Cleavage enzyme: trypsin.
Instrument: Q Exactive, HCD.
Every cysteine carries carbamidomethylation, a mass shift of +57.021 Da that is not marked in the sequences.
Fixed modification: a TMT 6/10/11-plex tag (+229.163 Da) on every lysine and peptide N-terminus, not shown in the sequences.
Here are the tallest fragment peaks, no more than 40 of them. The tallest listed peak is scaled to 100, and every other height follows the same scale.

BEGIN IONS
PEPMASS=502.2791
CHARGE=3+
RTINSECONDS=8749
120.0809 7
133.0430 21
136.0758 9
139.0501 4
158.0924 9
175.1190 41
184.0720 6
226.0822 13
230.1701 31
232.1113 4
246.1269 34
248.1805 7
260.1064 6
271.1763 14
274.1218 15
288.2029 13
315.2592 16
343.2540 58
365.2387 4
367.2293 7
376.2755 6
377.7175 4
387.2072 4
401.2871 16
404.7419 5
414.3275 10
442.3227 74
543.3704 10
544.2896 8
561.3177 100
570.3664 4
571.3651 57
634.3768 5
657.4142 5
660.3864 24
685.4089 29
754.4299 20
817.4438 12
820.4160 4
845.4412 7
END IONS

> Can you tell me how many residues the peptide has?
Its length is 10 residues.

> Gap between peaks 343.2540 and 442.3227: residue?
For a gap of 99.0687, the match is valine (V), with residue mass 99.0684.

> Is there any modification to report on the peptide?
The answer is no.

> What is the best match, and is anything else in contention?
LVENCVCLLR
Match confidence: high, 99%
Other candidates: none

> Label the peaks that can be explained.
175.1190 -> y1; 288.2029 -> y2; 401.2871 -> y3; 561.3177 -> y4; 660.3864 -> y5; 820.4160 -> y6; 343.2540 -> b1; 442.3227 -> b2; 571.3651 -> b3; 685.4089 -> b4; 845.4412 -> b5; 158.0924 -> y1-NH3; 271.1763 -> y2-NH3; 544.2896 -> y4-NH3; 315.2592 -> a1; 414.3275 -> a2; 543.3704 -> a3; 657.4142 -> a4; 817.4438 -> a5; 232.1113 -> internal CV-CO; 246.1269 -> internal CL-CO; 260.1064 -> internal CV; 274.1218 -> internal CL; 387.2072 -> internal CLL; 133.0430 -> imm(C(cam)); 230.1701 -> cleaved tag